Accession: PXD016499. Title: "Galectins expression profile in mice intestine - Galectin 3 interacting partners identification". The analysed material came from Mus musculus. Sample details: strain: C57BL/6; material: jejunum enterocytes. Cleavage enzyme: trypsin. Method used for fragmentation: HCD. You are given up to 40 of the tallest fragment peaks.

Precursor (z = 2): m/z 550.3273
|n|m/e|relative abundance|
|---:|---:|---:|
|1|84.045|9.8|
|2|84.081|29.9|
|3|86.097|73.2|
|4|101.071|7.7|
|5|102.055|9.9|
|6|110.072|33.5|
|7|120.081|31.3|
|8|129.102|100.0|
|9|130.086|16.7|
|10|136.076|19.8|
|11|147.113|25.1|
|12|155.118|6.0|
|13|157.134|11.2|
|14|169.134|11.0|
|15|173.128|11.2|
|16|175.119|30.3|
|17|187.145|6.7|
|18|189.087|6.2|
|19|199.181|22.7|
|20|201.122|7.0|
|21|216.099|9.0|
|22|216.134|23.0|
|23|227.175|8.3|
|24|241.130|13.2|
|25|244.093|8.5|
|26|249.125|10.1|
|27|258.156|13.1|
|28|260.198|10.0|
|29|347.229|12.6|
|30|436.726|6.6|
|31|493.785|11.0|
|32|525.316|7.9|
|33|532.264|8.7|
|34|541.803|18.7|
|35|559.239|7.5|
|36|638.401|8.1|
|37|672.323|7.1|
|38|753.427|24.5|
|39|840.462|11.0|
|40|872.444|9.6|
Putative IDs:
* TRPGLIDSKL (confidence 99%)
Theoretical neutral mass: 1098.6397 Da; Error: +0.3 ppm; Matched intensity: 29%; From protein: Lon protease homolog 2, peroxisomal (Lonp2, Q9DBN5); Position in protein: 843-852; Organism: Mus musculus; Measured neutral mass: 1098.640 Da; Residues the ladder does not order: T1-R2, P3-L5, K9-L10
Ions assigned:
86.097 → imm(L/I)
84.081 → imm(K-NH3)
753.427 → b7
241.130 → b2-NH3
258.156 → b2
347.229 → y3
840.462 → b8
260.198 → y2
638.401 → b6
525.316 → b5